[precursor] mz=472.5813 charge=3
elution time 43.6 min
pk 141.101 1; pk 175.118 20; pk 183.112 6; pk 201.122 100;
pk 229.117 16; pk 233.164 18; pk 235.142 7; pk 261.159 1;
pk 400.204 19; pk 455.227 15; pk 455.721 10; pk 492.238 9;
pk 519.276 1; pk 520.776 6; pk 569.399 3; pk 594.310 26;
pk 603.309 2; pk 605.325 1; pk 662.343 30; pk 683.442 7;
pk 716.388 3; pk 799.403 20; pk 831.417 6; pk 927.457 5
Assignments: [(175.118, "y1"), (201.122, "a2"), (229.117, "b2"), (233.164, "int. LF-CO"), (261.159, "int. LF"), (400.204, "y7 2+"), (455.227, "y8-H2O 2+"), (455.721, "y8-NH3 2+"), (492.238, "y4"), (520.776, "y9 2+"), (594.310, "y10 2+"), (605.325, "y5"), (662.343, "y6"), (799.403, "y7"), (927.457, "y8")]
Best hit: DLFIQHGLTTN(deam)R
Match confidence: 0.98
Formula: C62H98N18O20 | Intensity explained: 89% | Cleavages seen: 8 of 11 | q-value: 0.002 | Neutral mass: 1414.722 Da | Order taken from the database: D1-L2, T9-N11

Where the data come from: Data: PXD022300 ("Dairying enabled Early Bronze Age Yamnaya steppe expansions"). Ancient dental calculus from individuals of the western Eurasian steppe, from the Eneolithic to the Late Bronze Age, was analysed by shotgun palaeoproteomics. The aim was to detect dietary milk proteins and their animal source, and to test whether dairying began at the start of the Early Bronze Age. Each run is one individual's calculus extract. Experimental condition: organism: Homo sapiens; material: dental calculus (ancient). Protein cleavage by trypsin. Instrument of acquisition: Q Exactive HF.